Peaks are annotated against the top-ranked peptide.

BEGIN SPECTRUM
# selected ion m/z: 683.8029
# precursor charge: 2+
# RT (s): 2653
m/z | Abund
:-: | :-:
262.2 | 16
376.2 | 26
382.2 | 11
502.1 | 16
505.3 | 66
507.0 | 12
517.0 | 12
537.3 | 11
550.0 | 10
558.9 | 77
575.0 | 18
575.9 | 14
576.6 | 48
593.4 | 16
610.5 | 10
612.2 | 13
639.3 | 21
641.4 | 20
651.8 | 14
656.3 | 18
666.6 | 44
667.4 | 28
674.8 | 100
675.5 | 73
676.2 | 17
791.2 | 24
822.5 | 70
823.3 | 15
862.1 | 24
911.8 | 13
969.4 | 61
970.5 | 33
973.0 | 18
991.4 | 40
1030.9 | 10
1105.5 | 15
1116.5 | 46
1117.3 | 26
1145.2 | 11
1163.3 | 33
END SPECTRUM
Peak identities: 376.2 = y4+; 505.3 = y5+; 550.0 = y10-H2O++; 558.9 = y10++; 576.6 = y6+; 593.4 = y11-H2O++; 674.8 = parent-H2O++; 791.2 = b6+; 822.5 = y8+; 862.1 = b7+; 969.4 = y9+; 970.5 = y9+ isotope; 991.4 = b8+; 1116.5 = y10+; 1117.3 = y10+ isotope; 1163.3 = b10+
Peptide: YSFFM[+15.9949]VAEGN[+0.9840]GK
Posterior probability: 0.95
Mods: oxidation on M5 and deamidation on N10
Formula: C62H87N13O20S
Monoisotopic mass: 1365.5911 Da
Precursor error: +0.1 ppm
Matched intensity: 61%
Precursor neutral mass: 1365.591 Da

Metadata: Sample species: Verticillium longisporum. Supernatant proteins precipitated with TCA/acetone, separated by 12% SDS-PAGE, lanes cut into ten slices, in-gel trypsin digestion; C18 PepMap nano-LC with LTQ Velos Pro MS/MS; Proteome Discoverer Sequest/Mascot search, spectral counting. Sample conditions: strain: Vl43; material: culture supernatant (exoproteome); medium: simulated xylem medium; time: 4 days in test medium after 4 days pre-culture. Enzymatic digestion was performed using trypsin. The mass spectrometer used was LTQ Orbitrap Velos, with CID as the fragmentation method. MS2 resolution: low (0.5 m/z tolerance).